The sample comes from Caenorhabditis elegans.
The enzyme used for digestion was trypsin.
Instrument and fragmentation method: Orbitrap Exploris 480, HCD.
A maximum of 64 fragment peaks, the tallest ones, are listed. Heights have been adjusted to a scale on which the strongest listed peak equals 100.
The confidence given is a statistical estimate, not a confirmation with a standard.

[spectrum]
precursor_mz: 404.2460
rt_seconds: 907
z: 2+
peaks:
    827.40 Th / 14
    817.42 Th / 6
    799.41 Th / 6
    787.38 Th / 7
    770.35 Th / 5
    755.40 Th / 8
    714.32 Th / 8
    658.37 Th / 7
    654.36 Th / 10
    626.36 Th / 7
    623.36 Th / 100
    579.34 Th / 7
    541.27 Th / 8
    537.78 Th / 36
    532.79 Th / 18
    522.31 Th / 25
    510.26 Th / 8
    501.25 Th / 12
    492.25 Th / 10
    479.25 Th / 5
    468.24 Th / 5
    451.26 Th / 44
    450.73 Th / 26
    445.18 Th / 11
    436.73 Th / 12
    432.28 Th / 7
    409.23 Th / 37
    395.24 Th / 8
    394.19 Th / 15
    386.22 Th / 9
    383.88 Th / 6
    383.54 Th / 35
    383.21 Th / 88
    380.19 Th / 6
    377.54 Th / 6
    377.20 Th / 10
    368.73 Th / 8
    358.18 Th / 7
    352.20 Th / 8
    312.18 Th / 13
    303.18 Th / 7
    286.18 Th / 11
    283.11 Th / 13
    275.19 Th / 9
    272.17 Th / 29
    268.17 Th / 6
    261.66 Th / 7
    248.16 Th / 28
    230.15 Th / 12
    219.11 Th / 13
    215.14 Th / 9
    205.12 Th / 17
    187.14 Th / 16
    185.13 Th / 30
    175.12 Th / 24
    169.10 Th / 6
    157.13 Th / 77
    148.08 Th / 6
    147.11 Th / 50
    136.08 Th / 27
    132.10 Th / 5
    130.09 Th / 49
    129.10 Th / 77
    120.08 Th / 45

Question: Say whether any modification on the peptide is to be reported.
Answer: None to report.

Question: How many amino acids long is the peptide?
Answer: Its length is 7 residues.

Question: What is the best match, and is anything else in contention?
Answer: {"ALTIHPR": 0.99}

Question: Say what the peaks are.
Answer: 157.13 (a2), 175.12 (y1), 185.13 (b2), 261.66 (y4^2), 268.17 (b3-H2O), 272.17 (y2), 286.18 (b3), 303.18 (y5-H2O^2), 312.18 (y5^2), 352.20 (int(TIH)), 368.73 (y6^2), 395.24 (precursor-H2O^2), 409.23 (y3), 522.31 (y4), 623.36 (y5)

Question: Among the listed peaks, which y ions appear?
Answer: y1, y2, y3, y4, y5 and y6.

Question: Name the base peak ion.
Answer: That's y5 at m/z 623.36, in other words the last 5 residues (TIHPR), charge 1+.